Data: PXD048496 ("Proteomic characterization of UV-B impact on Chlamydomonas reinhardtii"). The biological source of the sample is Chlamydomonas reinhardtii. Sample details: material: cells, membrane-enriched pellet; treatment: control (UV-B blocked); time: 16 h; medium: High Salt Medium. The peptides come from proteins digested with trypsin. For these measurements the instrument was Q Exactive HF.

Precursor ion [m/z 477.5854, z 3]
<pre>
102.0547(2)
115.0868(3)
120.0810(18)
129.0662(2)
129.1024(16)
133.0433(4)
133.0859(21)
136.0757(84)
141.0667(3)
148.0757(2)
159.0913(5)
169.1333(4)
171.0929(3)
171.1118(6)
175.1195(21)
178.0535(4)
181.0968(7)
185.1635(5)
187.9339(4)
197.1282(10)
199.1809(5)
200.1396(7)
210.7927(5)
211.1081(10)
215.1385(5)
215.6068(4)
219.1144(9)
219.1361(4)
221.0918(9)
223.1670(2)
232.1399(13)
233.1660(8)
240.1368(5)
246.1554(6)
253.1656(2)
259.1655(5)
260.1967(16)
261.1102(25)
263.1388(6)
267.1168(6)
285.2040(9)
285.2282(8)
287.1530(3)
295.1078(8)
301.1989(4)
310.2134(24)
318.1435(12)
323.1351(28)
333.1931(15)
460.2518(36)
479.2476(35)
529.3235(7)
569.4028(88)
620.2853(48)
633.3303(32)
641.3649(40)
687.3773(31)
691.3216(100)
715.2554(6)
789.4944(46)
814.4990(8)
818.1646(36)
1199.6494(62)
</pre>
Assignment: AAQLGLSVAC[Carbamidomethyl]VEGR, probability 0.99
Chemical formula: C59H103N19O20S | Calculated monoisotopic mass: 1429.7347 Da | Cleavages seen: 7 of 13 | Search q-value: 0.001 | Protein: Dihydrolipoyl dehydrogenase (CHLRE_18g749847v5, A8J1T4) | Location: 56-69 | Precursor neutral mass: 1429.734 Da
Assigned peaks: 102.0547 E immonium, 115.0868 a2, 133.0433 C(cam) immonium, 175.1195 y1, 181.0968 y3^2, 232.1399 y2, 460.2518 y4, 620.2853 y5, 641.3649 b7, 691.3216 y6